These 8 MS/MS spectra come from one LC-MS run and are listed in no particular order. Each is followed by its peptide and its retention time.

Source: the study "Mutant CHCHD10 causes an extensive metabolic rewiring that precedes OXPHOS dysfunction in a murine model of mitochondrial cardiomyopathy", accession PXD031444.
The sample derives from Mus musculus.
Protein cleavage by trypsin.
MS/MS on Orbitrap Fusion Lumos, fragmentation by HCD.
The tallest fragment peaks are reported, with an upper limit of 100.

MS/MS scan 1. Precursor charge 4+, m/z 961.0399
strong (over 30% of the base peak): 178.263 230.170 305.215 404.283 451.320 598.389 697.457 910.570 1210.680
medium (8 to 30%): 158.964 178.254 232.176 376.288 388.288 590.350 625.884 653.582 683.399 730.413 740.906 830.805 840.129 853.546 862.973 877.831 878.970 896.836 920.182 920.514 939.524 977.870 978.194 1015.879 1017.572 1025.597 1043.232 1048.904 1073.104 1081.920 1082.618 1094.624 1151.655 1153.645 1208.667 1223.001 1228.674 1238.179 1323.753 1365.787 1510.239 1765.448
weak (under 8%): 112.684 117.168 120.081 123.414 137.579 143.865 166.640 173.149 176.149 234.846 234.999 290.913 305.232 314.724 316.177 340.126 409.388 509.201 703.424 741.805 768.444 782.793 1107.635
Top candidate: [+304.2071]-VGELK[+304.2071]DDDFEK[+304.2071]ISELGAGN[+0.9840]GGVVFK[+304.2071], probability 99%
Ion assignments:
120.081  imm F
305.215  intact tag
376.288  a1
404.283  b1
451.320  y1
590.350  b3
598.389  y2
625.884  b6++
683.399  b7++
697.457  y3
703.424  b4
730.413  b11+++
740.906  b8++
840.129  b14+++
853.546  y5
877.831  b15+++
878.970  b10++
896.836  b16+++
910.570  y6
920.514  b17+++
939.524  b18+++
977.870  b19+++
1015.879  b21+++
1025.597  y7
1048.904  b22+++
1081.920  b23+++
1082.618  y8
1107.635  y16++
1151.655  b12++
1153.645  y9
1210.680  y10
1323.753  y11
1365.787  b7
Retention time: 88.9 min

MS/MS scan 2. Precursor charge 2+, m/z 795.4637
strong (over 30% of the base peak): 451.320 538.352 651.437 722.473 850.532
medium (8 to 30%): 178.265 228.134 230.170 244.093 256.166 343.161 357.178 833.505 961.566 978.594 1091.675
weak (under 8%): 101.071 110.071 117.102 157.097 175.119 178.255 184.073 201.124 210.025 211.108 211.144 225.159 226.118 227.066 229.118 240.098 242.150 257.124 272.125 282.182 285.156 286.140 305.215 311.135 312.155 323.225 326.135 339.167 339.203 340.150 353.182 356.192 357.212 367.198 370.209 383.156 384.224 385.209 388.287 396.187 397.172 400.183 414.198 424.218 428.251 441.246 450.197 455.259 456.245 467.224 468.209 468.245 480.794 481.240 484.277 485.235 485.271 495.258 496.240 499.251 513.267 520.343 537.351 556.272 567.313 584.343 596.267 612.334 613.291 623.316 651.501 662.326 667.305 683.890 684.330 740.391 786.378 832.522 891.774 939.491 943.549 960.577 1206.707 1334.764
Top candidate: GVVQDLQQAISK[+304.2071], probability 99%
Ion assignments:
101.071  imm Q
157.097  b2
201.124  int. IS
228.134  int. VQ
229.118  int. DL
242.150  int. LQ
244.093  int. QD
256.166  b3
257.124  int. QQ
305.215  intact tag
343.161  int. VQD
357.178  int. QDL
367.198  b4-NH3
370.209  int. LQQ
384.224  b4
441.246  int. LQQA
451.320  y1
456.245  int. VQDL
480.794  y6-H2O++
481.240  b5-H2O
485.235  int. QDLQ
499.251  b5
520.343  y2-H2O
538.352  y2
584.343  a6
612.334  b6
651.437  y3
722.473  y4
740.391  b7
832.522  y5-H2O
833.505  y5-NH3
850.532  y5
939.491  b9
960.577  y6-H2O
961.566  y6-NH3
978.594  y6
1091.675  y7
1206.707  y8
1334.764  y9
Retention time: 72.3 min

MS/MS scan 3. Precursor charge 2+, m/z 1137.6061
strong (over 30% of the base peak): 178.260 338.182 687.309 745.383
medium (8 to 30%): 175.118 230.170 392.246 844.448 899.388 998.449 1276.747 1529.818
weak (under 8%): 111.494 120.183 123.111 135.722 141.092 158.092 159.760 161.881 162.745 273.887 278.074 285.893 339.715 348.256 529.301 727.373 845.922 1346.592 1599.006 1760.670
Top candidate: [+304.2071]-SHTDVK[+304.2071]VPDFSDYR, probability 99%
Ion assignments:
158.092  y1-NH3
175.118  y1
338.182  y2
392.246  b1
529.301  b2
687.309  y5
727.373  b4-H2O
745.383  b4
844.448  b5
899.388  y7
998.449  y8
1276.747  b6
1529.818  y10
Retention time: 47.3 min

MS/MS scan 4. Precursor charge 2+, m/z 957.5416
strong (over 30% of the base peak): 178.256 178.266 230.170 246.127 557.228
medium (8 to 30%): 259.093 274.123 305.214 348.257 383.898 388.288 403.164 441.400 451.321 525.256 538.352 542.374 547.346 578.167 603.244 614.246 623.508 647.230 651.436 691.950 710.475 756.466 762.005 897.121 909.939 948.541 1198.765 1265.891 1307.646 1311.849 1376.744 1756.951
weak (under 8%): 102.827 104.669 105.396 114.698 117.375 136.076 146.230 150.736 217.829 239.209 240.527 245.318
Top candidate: C[+57.0215]IEEAIDK[+304.2071]LSK[+304.2071], probability 90%
Ion assignments:
246.127  a2
274.123  b2
305.214  intact tag
403.164  b3
451.321  y1
538.352  y2
603.244  b5
651.436  y3
691.950  y7++
756.466  y8++
948.541  parent-H2O++
1198.765  y5
1311.849  y6
1376.744  b9
Retention time: 56.9 min

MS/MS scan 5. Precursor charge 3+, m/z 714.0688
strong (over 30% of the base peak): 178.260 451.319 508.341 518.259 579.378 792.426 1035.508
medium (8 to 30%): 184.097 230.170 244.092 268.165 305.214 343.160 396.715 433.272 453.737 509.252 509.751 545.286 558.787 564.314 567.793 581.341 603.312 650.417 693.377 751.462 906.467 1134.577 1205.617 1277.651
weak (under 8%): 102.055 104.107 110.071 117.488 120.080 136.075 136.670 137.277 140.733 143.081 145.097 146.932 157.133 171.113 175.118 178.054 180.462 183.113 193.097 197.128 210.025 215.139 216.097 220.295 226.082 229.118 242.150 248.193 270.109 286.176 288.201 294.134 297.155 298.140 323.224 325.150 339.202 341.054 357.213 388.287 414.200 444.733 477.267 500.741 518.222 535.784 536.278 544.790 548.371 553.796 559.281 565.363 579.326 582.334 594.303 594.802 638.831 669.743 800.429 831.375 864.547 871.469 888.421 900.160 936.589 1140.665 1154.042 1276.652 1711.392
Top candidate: [+304.2071]-QMK[+100.0160]NEVAALTAAGK[+304.2071], probability 90%
Ion assignments:
102.055  imm E
143.081  int. AA
171.113  int. VA
197.128  int. LT-H2O
215.139  int. LT
216.097  int. NE-CO
226.082  int. NE-H2O
229.118  int. EV
242.150  int. VAA
244.092  int. NE
268.165  int. ALT-H2O
286.176  int. ALT
305.214  intact tag
343.160  int. K[+100.0160]N
357.213  int. AALT
396.715  b3++
414.200  int. NEVA
433.272  b1
444.733  b4-H2O++
451.319  y1
453.737  b4++
508.341  y2
509.252  b5-H2O++
518.259  b5++
558.787  b6-H2O++
559.281  b6-NH3++
564.314  b2
567.793  b6++
579.378  y3
594.303  b7-H2O++
594.802  b7-NH3++
603.312  b7++
638.831  b8++
650.417  y4
751.462  y5
792.426  b3
864.547  y6
906.467  b4
1035.508  b5
1134.577  b6
1205.617  b7
1276.652  b8
1277.651  b8 iso1
Retention time: 71.6 min

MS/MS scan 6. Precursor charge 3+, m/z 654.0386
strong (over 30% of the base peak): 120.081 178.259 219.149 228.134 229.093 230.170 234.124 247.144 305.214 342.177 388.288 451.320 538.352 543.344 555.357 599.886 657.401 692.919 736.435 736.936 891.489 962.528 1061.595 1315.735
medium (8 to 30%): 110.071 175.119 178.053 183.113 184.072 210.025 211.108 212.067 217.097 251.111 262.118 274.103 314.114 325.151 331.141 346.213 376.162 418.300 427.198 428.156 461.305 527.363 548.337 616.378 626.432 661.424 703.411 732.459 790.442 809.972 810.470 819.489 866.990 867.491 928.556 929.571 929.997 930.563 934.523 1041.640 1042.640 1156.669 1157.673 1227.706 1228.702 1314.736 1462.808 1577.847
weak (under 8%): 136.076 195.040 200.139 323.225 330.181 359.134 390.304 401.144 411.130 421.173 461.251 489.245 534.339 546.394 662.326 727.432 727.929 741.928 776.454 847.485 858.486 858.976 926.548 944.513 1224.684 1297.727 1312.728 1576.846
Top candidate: INNFSADIK[+304.2071]DSK[+304.2071], probability 99%
Ion assignments:
120.081  imm F
200.139  a2
211.108  b2-NH3
228.134  b2
274.103  int. SAD
305.214  intact tag
325.151  b3-NH3
342.177  b3
376.162  int. NNF
421.173  int. FSAD
451.320  y1
461.251  a4
489.245  b4
534.339  y4-H2O++
538.352  y2
543.344  y4++
599.886  y5++
657.401  y6++
661.424  int. DIK[+304.2071]
692.919  y7++
727.432  y8-H2O++
727.929  y8-H2O++ iso1
732.459  int. ADIK[+304.2071]
736.435  y8++
736.936  y8++ iso1
809.972  y9++
810.470  y9++ iso1
866.990  y10++
867.491  y10++ iso1
Retention time: 43.6 min

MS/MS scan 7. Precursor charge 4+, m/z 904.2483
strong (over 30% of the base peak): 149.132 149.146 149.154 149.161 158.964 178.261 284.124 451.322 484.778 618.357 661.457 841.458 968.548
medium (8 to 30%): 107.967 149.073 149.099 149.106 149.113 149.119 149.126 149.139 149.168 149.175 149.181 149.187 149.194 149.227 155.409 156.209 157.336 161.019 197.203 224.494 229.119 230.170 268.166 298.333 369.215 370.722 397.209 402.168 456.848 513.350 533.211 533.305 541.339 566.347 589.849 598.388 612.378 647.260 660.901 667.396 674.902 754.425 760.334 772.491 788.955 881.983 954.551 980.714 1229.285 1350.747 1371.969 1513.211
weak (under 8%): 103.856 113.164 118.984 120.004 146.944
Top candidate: [+304.2071]-HVAQLDPLGILDADLDSSVPADIISSTDK[+304.2071], probability 90%
Ion assignments:
268.166  int. PLG
284.124  int. PAD
370.722  b4++
397.209  int. PADI
451.322  y1
484.778  b6++
513.350  a2
533.305  b7++
541.339  b2
566.347  y2
589.849  b8++
612.378  b3
618.357  b9++
667.396  y3
674.902  b10++
754.425  y4
788.955  b12++
841.458  y5
881.983  b14++
954.551  y6
968.548  b6
1350.747  y10
Retention time: 116.8 min

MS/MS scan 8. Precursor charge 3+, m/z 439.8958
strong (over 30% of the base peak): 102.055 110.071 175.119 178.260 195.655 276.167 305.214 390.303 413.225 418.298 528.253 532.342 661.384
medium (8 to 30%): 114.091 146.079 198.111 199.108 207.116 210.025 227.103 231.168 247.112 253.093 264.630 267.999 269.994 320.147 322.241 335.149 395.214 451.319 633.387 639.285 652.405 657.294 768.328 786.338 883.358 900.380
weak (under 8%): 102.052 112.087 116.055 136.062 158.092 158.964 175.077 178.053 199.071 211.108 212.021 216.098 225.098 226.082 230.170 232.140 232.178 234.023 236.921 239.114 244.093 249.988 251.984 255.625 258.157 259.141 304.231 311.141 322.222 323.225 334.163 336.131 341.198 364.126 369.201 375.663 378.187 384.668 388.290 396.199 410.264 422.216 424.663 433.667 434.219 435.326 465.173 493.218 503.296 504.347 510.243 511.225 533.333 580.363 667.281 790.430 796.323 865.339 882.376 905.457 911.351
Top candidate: [+304.2071]-INEEDHTR, probability 99%
Ion assignments:
102.055  imm E
110.071  imm H
112.087  imm R-NH3
158.092  y1-NH3
175.119  y1
198.111  y3-H2O++
207.116  y3++
216.098  int. NE-CO
225.098  int. DH-CO
226.082  int. NE-H2O
239.114  int. HT
244.093  int. NE
253.093  int. DH
255.625  y4-H2O++
258.157  y2-H2O
259.141  y2-NH3
264.630  y4++
276.167  y2
305.214  intact tag
320.147  y5-H2O++
384.668  y6-H2O++
390.303  a1
395.214  y3-H2O
396.199  y3-NH3
413.225  y3
418.298  b1
434.219  parent-NH3+++
504.347  a2
510.243  y4-H2O
511.225  y4-NH3
528.253  y4
532.342  b2
633.387  a3
639.285  y5-H2O
657.294  y5
661.384  b3
768.328  y6-H2O
786.338  y6
790.430  b4
882.376  y7-H2O
883.358  y7-NH3
900.380  y7
905.457  b5
Retention time: 11.7 min